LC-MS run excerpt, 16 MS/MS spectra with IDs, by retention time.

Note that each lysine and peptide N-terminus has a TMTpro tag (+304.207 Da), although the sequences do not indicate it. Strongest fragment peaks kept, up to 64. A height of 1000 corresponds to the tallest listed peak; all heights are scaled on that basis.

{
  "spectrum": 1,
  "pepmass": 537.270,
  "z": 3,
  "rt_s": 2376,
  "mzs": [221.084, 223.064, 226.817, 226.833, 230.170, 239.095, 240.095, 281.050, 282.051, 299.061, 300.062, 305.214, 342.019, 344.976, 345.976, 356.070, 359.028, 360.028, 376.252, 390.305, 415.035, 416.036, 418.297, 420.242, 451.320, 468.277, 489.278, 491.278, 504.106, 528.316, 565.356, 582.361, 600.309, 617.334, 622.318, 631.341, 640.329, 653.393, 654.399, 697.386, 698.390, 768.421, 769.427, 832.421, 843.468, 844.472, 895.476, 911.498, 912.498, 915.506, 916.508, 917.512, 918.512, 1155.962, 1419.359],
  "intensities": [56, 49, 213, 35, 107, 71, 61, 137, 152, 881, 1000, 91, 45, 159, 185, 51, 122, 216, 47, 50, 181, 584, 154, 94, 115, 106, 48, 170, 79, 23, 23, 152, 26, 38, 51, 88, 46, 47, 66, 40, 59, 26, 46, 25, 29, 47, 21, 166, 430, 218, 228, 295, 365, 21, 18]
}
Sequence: YYM[+15.9949]NTQNVTR
Confidence in the match: 90%
PTMs: oxidation on M3
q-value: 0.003
Organism: Bdellovibrio bacteriovorus
Order not shown by the fragments: N4-T5, N7-R10
Labelled peaks: 305.21 cleaved tag, 468.28 b1, 489.28 y4, 600.31 y5-NH3, 617.33 y5, 631.34 b2, 832.42 y7

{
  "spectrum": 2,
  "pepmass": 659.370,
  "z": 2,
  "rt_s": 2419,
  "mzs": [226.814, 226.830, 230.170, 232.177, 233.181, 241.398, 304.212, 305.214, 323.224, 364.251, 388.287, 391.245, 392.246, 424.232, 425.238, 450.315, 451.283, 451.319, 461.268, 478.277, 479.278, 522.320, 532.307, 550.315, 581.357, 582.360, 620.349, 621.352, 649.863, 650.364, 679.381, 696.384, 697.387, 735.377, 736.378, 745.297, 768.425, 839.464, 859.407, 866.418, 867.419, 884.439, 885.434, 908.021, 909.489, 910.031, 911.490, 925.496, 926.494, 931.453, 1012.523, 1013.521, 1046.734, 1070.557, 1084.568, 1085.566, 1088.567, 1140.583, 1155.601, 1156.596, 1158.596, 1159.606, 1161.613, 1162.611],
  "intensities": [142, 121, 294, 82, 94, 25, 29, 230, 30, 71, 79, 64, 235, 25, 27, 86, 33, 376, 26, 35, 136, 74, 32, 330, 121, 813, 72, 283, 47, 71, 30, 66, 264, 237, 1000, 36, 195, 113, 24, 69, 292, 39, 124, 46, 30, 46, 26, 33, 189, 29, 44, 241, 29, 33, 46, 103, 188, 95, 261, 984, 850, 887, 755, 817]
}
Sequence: SSAADMK
Confidence in the match: 99%
PTMs: only the fixed ones
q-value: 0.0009
Organism: Bdellovibrio bacteriovorus
Order not shown by the fragments: none
Labelled peaks: 305.21 cleaved tag, 364.25 a1, 392.25 b1, 451.28 a2, 451.32 y1, 461.27 b2-H2O, 479.28 b2, 522.32 a3, 532.31 b3-H2O, 550.32 b3, 582.36 y2, 621.35 b4, 650.36 prec-H2O^2+, 679.38 y3-H2O, 697.39 y3, 736.38 b5, 768.43 y4, 839.46 y5, 867.42 b6, 926.49 y6

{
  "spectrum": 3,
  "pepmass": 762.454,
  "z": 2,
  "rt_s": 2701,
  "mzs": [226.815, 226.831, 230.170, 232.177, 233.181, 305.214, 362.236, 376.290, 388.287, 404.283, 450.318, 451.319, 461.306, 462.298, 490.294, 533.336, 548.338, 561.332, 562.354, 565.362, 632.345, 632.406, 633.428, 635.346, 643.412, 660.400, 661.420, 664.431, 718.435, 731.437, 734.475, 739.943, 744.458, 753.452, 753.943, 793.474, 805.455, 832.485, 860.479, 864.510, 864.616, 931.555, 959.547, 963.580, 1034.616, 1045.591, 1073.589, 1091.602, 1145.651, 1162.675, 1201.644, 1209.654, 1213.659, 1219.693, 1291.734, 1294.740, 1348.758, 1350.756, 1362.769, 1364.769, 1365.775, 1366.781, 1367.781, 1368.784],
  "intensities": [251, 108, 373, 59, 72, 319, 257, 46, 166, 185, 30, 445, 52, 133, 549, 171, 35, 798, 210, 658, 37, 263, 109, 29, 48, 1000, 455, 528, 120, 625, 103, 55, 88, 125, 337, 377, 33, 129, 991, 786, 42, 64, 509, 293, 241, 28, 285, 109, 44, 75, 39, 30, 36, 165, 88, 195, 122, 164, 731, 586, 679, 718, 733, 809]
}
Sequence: GQAVAEVNK
Confidence in the match: 99%
PTMs: only the fixed ones
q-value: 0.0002
Organism: Bdellovibrio bacteriovorus
Order not shown by the fragments: none
Labelled peaks: 305.21 cleaved tag, 362.24 b1, 451.32 y1, 462.30 a2, 490.29 b2, 533.34 a3, 548.34 y2-NH3, 561.33 b3, 565.36 y2, 632.41 a4, 660.40 b4, 664.43 y3, 731.44 b5, 753.45 prec-H2O^2+, 753.94 prec-NH3^2+, 793.47 y4, 832.49 a6, 860.48 b6, 864.51 y5, 931.56 a7, 959.55 b7, 963.58 y6, 1034.62 y7, 1045.59 a8, 1073.59 b8, 1145.65 y8-NH3, 1162.68 y8

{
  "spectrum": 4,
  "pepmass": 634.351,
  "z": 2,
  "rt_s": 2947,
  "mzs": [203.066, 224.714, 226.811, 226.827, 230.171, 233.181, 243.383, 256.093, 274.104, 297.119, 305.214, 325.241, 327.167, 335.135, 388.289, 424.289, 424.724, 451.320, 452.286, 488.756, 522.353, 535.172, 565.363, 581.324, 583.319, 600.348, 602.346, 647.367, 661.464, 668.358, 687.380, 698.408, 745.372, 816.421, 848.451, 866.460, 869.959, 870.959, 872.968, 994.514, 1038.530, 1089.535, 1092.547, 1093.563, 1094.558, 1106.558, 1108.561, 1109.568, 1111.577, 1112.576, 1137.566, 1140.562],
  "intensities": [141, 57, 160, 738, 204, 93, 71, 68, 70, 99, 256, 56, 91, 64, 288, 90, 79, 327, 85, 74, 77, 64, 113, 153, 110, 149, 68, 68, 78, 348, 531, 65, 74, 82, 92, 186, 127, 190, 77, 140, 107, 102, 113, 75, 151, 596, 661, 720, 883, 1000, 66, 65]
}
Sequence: FESPTQVR
Confidence in the match: 99%
PTMs: only the fixed ones
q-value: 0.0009
Organism: Bdellovibrio bacteriovorus
Order not shown by the fragments: P4-T5, V7-R8
Labelled peaks: 305.21 cleaved tag, 424.29 a1, 452.29 b1, 581.32 b2, 583.32 y5-NH3, 600.35 y5, 668.36 b3, 687.38 y6, 816.42 y7, 848.45 b5-H2O, 866.46 b5, 994.51 b6

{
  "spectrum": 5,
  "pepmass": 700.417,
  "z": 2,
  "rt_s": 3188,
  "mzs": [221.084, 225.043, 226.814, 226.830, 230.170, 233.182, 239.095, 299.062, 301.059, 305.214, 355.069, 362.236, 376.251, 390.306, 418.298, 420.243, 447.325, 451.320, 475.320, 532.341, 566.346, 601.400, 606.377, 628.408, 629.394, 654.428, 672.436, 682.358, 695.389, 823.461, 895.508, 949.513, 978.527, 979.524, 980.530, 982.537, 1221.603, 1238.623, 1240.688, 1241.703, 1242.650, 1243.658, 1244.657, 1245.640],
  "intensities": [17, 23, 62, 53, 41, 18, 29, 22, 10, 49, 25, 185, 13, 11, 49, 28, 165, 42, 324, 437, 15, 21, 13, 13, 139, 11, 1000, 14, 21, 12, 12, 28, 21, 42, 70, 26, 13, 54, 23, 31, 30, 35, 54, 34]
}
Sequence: ISTVEDK
Confidence in the match: 90%
PTMs: only the fixed ones
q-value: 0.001
Organism: Bdellovibrio bacteriovorus
Order not shown by the fragments: none
Labelled peaks: 305.21 cleaved tag, 390.31 a1, 418.30 b1, 451.32 y1, 566.35 y2, 606.38 b3, 695.39 y3, 895.51 y5, 949.51 b6, 982.54 y6

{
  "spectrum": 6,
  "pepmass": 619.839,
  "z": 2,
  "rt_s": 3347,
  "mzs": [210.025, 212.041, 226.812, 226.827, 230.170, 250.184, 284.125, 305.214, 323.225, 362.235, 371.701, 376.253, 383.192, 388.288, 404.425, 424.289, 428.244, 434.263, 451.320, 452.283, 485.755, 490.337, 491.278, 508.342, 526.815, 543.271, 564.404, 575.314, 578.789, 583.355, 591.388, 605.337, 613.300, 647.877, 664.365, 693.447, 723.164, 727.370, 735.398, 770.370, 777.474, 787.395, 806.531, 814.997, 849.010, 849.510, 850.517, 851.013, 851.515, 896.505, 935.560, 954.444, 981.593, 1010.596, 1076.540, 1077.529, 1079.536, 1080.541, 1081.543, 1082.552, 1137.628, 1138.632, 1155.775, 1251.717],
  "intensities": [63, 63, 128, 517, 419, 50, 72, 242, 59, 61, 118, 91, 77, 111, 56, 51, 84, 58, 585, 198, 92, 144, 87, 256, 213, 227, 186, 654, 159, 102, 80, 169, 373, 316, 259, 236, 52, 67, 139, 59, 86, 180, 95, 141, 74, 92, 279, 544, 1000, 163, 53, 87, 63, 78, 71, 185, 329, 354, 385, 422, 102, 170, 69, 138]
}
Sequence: FPDAVTER
Confidence in the match: 85%
PTMs: only the fixed ones
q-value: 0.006
Organism: Bdellovibrio bacteriovorus
Order not shown by the fragments: P2-D3, V5-R8
Labelled peaks: 305.21 cleaved tag, 424.29 a1, 452.28 b1, 575.31 y5, 664.37 b3, 735.40 b4, 770.37 y7-NH3, 787.40 y7

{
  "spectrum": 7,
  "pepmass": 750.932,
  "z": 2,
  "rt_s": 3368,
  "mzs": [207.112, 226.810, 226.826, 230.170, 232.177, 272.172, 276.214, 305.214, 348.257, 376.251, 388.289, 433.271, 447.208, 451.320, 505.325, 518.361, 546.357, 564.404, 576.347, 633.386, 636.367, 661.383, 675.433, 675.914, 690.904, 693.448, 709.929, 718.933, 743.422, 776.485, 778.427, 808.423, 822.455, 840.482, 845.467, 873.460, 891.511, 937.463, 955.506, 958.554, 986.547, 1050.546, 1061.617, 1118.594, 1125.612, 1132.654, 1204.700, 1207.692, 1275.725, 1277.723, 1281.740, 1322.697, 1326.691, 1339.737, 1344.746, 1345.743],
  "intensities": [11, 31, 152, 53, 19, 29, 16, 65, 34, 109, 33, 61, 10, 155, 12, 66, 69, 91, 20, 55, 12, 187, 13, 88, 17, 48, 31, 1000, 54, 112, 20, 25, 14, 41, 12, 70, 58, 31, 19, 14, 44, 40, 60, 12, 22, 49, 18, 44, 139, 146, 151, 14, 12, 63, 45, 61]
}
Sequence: AGIDM[+15.9949]ELK
Confidence in the match: 99%
PTMs: oxidation on M5
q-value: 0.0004
Organism: Bdellovibrio bacteriovorus
Order not shown by the fragments: none
Labelled peaks: 305.21 cleaved tag, 348.26 a1, 376.25 b1, 433.27 b2, 451.32 y1, 518.36 a3, 546.36 b3, 564.40 y2, 633.39 a4, 661.38 b4, 675.43 y3-H2O, 693.45 y3, 718.93 prec-CH4SO^2+, 776.49 y4-CH4SO, 808.42 b5, 840.48 y4, 873.46 b6-CH4SO, 891.51 y5-CH4SO, 937.46 b6, 955.51 y5, 986.55 b7-CH4SO, 1050.55 b7, 1061.62 y7-CH4SO, 1125.61 y7

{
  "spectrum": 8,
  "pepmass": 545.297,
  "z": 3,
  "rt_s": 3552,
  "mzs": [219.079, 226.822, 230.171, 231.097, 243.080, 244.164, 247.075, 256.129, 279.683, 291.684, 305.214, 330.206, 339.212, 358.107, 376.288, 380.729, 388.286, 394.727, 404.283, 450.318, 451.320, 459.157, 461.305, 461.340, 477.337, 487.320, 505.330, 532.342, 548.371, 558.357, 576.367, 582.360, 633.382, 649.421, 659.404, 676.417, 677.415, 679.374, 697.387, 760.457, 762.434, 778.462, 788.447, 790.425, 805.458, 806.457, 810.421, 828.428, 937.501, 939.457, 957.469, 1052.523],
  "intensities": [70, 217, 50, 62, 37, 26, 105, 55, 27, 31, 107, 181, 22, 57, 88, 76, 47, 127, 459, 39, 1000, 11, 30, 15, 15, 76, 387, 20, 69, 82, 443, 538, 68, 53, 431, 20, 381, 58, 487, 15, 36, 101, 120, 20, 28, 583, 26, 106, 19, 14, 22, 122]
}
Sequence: VTATEMDMK
Confidence in the match: 99%
PTMs: only the fixed ones
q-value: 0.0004
Organism: Bdellovibrio bacteriovorus
Order not shown by the fragments: none
Labelled peaks: 219.08 internal-MD-CO, 231.10 internal-TE, 247.08 internal-MD, 291.68 y2^2+, 305.21 cleaved tag, 376.29 a1, 404.28 b1, 451.32 y1, 477.34 a2, 487.32 b2-H2O, 505.33 b2, 548.37 a3, 558.36 b3-H2O, 576.37 b3, 582.36 y2, 649.42 a4, 659.40 b4-H2O, 677.42 b4, 679.37 y3-H2O, 697.39 y3, 778.46 a5, 788.45 b5-H2O, 806.46 b5, 810.42 y4-H2O, 828.43 y4, 937.50 b6, 939.46 y5-H2O, 957.47 y5, 1052.52 b7

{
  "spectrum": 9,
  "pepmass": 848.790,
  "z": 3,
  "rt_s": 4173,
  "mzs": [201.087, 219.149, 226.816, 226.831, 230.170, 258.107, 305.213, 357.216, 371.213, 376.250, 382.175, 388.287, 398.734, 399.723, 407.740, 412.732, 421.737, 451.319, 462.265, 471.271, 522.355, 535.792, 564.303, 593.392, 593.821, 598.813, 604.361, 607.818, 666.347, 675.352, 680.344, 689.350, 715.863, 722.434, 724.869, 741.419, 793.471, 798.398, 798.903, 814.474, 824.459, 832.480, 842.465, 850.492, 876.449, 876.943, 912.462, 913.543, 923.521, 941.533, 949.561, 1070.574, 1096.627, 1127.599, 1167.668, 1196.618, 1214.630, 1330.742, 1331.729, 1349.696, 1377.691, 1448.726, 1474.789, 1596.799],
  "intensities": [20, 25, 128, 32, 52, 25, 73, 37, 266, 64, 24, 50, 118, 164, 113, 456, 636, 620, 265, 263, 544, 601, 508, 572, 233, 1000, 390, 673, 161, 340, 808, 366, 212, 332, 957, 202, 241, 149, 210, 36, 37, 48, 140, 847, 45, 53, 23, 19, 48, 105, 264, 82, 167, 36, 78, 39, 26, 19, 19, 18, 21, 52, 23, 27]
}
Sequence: AIDHTVEGSYAFVGAEAAK
Confidence in the match: 99%
PTMs: only the fixed ones
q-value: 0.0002
Organism: Bdellovibrio bacteriovorus
Order not shown by the fragments: I2-D3
Labelled peaks: 201.09 internal-AE, 258.11 internal-GAE, 305.21 cleaved tag, 371.21 b4^2+, 376.25 b1, 382.18 internal-YAF, 412.73 b5-H2O^2+, 421.74 b5^2+, 451.32 y1, 462.27 b6-H2O^2+, 471.27 b6^2+, 522.36 y2, 535.79 b7^2+, 564.30 b8^2+, 593.39 y3, 598.81 b9-H2O^2+, 604.36 b3, 607.82 b9^2+, 680.34 b10-H2O^2+, 689.35 b10^2+, 715.86 b11-H2O^2+, 722.43 y4, 724.87 b11^2+, 741.42 b4, 793.47 y5, 798.40 b12^2+, 798.90 b12^2+ isotope, 814.47 a5, 824.46 b5-H2O, 832.48 y6-H2O, 842.47 b5, 850.49 y6, 876.45 b14^2+, 913.54 a6, 923.52 b6-H2O, 941.53 b6, 949.56 y7, 1070.57 b7, 1096.63 y8, 1127.60 b8, 1167.67 y9, 1196.62 b9-H2O, 1214.63 b9, 1349.70 a10, 1377.69 b10, 1448.73 b11, 1474.79 y12

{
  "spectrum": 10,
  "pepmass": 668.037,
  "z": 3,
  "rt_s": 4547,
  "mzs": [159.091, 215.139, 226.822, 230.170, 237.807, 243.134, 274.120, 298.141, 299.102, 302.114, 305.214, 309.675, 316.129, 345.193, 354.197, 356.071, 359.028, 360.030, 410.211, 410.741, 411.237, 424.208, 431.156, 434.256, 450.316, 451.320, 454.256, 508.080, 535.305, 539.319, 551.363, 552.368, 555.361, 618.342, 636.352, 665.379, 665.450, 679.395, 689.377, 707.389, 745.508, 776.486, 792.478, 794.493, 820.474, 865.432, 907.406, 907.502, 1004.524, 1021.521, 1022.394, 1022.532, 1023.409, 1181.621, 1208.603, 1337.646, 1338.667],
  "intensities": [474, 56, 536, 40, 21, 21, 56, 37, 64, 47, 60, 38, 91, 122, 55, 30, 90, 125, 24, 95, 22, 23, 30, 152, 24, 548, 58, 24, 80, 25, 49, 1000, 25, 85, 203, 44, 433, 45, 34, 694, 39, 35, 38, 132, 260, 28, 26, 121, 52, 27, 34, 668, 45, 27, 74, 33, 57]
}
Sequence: ETTALSDWEITK
Confidence in the match: 99%
PTMs: only the fixed ones
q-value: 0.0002
Organism: Bdellovibrio bacteriovorus
Order not shown by the fragments: none
Labelled peaks: 159.09 imm(W), 215.14 internal-IT, 243.13 internal-EI, 274.12 internal-DW-CO, 302.11 internal-DW, 305.21 cleaved tag, 316.13 internal-WE, 431.16 internal-DWE, 434.26 b1, 451.32 y1, 535.31 b2, 552.37 y2, 618.34 b3-H2O, 636.35 b3, 665.45 y3, 679.40 a4, 689.38 b4-H2O, 707.39 b4, 776.49 y4-H2O, 792.48 a5, 794.49 y4, 820.47 b5, 907.50 b6, 1004.52 b7-H2O, 1022.53 b7, 1208.60 b8, 1337.65 b9

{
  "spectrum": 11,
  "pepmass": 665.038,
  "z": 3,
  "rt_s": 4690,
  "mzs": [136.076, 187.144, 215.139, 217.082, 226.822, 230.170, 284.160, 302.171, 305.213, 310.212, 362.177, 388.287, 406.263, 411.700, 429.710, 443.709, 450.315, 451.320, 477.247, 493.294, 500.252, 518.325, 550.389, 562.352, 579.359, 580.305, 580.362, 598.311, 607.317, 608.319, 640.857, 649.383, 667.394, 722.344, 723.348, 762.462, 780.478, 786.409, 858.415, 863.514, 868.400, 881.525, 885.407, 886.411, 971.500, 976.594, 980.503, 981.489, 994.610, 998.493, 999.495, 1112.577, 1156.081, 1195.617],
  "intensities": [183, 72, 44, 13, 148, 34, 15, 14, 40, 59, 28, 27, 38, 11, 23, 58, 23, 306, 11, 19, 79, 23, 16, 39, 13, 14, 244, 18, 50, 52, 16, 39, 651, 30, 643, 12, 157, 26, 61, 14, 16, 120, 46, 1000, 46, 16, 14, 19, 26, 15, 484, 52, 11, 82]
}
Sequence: TSDDYLLTLSEK
Confidence in the match: 99%
PTMs: only the fixed ones
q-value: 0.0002
Organism: Bdellovibrio bacteriovorus
Order not shown by the fragments: none
Labelled peaks: 136.08 imm(Y), 187.14 internal-LT-CO, 215.14 internal-LT, 217.08 internal-SE, 284.16 internal-TLS-H2O, 302.17 internal-TLS, 305.21 cleaved tag, 406.26 b1, 451.32 y1, 493.29 b2, 562.35 y2-H2O, 580.36 y2, 608.32 b3, 649.38 y3-H2O, 667.39 y3, 723.35 b4, 762.46 y4-H2O, 780.48 y4, 858.42 a5, 863.51 y5-H2O, 868.40 b5-H2O, 881.53 y5, 886.41 b5, 971.50 a6, 976.59 y6-H2O, 981.49 b6-H2O, 994.61 y6, 999.50 b6, 1112.58 b7, 1195.62 b8-H2O

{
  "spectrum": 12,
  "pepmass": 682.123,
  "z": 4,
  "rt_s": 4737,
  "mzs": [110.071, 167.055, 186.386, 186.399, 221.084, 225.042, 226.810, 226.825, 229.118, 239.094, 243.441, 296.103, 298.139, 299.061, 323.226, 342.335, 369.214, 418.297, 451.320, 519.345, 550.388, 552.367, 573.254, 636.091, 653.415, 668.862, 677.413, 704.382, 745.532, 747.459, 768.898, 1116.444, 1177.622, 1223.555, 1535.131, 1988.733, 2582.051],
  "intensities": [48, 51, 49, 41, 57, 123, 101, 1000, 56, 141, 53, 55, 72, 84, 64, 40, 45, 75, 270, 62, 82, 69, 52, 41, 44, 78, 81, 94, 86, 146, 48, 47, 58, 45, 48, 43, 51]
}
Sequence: LTIDLDSDVPAEVSGQQTTK
Confidence in the match: 90%
PTMs: only the fixed ones
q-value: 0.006
Organism: Bdellovibrio bacteriovorus
Order not shown by the fragments: I3-D4, L5-D8, V9-Q17
Labelled peaks: 298.14 internal-PAE, 418.30 b1, 451.32 y1, 519.35 b2, 552.37 y2, 653.42 y3, 747.46 b4, 1177.62 b8

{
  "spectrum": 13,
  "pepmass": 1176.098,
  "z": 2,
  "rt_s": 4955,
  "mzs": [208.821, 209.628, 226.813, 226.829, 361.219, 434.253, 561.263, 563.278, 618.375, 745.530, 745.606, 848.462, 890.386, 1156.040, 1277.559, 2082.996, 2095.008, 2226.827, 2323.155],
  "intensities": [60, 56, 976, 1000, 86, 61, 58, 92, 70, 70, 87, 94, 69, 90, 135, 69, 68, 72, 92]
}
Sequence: EALETILSATQPDDSDSVR
Confidence in the match: 90%
PTMs: only the fixed ones
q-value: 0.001
Organism: Bdellovibrio bacteriovorus
Order not shown by the fragments: A2-L3, E4-T5, S8-Q11, P12-D14, S15-D16, S17-R19
Labelled peaks: 361.22 y3, 434.25 b1, 563.28 y5, 618.38 b3, 848.46 b5, 890.39 y8, 1277.56 y12

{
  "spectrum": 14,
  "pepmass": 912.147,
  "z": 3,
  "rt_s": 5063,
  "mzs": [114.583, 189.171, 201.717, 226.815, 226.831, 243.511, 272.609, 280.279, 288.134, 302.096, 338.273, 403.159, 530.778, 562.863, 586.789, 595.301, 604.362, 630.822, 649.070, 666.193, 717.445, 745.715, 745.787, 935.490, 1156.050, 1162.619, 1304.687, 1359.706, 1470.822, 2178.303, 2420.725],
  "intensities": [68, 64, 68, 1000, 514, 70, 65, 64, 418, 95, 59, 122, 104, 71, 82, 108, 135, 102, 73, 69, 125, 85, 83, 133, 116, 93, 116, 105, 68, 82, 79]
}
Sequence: ALDINNDEAVAAANLGAIYVQER
Confidence in the match: 90%
PTMs: only the fixed ones
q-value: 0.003
Organism: Bdellovibrio bacteriovorus
Order not shown by the fragments: A1-D3, N5-V10, N14-L15, G16-R23
Labelled peaks: 604.36 b3, 717.45 b4, 935.49 y8, 1162.62 y10, 1304.69 y12, 1359.71 b10

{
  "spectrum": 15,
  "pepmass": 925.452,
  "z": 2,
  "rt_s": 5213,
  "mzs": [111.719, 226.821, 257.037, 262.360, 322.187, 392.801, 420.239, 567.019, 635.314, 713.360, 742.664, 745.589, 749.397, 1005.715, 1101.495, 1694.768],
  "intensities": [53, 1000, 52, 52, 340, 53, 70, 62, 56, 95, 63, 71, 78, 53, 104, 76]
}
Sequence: DTLDAAMDYLDFR
Confidence in the match: 90%
PTMs: only the fixed ones
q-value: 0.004
Organism: Bdellovibrio bacteriovorus
Order not shown by the fragments: T2-D4, A5-D8, Y9-D11, F12-R13
Labelled peaks: 322.19 y2, 420.24 b1, 713.36 y5, 749.40 b4, 1101.50 y9

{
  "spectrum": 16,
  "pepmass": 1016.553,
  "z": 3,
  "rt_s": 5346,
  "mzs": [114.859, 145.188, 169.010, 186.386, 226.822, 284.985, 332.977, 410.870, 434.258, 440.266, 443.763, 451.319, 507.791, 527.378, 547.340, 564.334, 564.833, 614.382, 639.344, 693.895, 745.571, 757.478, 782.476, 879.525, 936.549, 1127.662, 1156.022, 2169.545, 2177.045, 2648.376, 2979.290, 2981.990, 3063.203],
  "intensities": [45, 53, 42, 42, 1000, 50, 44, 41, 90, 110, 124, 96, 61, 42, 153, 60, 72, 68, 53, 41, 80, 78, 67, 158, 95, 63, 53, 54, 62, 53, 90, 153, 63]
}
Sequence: EIPLEQLLIESDSPDQGPPAYK
Confidence in the match: 90%
PTMs: only the fixed ones
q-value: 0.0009
Organism: Bdellovibrio bacteriovorus
Order not shown by the fragments: P3-L4, E5-L7, L8-Q16, P19-A20
Labelled peaks: 434.26 b1, 440.27 y5^2+, 451.32 y1, 547.34 b2, 614.38 y2, 757.48 b4, 782.48 y4, 879.53 y5, 936.55 y6, 1127.66 b7

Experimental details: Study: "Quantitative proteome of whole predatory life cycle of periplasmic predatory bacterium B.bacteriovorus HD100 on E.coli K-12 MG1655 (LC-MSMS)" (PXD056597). The sample material stems from Bdellovibrio bacteriovorus HD100. Recorded for this sample: strain: HD100 and K-12 MG1655; material: cell pellet; genotype: wild type; medium: Ca/HEPES buffer. Digestion was done with trypsin. Data were collected on Orbitrap Fusion Lumos.